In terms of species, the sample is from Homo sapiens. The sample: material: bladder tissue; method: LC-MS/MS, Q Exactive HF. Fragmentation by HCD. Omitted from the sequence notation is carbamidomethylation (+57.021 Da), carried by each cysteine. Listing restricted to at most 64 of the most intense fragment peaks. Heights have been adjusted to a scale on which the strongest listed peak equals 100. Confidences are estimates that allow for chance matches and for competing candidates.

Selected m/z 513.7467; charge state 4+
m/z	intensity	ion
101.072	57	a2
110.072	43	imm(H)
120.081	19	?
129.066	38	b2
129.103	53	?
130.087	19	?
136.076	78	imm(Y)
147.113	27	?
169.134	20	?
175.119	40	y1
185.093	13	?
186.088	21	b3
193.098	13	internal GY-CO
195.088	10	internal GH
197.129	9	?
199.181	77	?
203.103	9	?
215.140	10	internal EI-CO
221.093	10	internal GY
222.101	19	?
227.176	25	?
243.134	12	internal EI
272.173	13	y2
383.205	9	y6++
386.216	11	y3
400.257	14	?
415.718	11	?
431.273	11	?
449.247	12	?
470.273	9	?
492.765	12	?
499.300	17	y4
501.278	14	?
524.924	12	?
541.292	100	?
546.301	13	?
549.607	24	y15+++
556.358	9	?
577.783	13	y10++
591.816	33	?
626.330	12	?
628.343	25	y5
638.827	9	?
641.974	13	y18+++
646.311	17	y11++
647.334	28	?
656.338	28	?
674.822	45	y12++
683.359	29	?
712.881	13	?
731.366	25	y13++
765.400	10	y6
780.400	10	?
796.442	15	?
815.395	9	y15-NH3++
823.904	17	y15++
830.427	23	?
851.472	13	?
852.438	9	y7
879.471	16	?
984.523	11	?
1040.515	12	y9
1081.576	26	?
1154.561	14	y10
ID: GAGGYGQLGHNSTSHEINPR
Probability: 0.99
Calculated monoisotopic mass: 2050.9569 Da | Precursor mass error: +0.4 ppm | Source protein: Probable E3 ubiquitin-protein ligase HERC4 (HERC4, Q5GLZ8) | Taxon: Homo sapiens | Observed mass: 2050.958 Da | Order not shown by the fragments: G1-A2, G4-Y5, G6-Q7, S12-T13
Likely also present: LLETPSTLHDQKR/3 at m/z 513.28, with b2 = 227.176 | y3 = 431.273 | y4 = 546.301 | y5 = 683.359 | y6 = 796.442 | y8 = 984.523 | y9 = 1081.576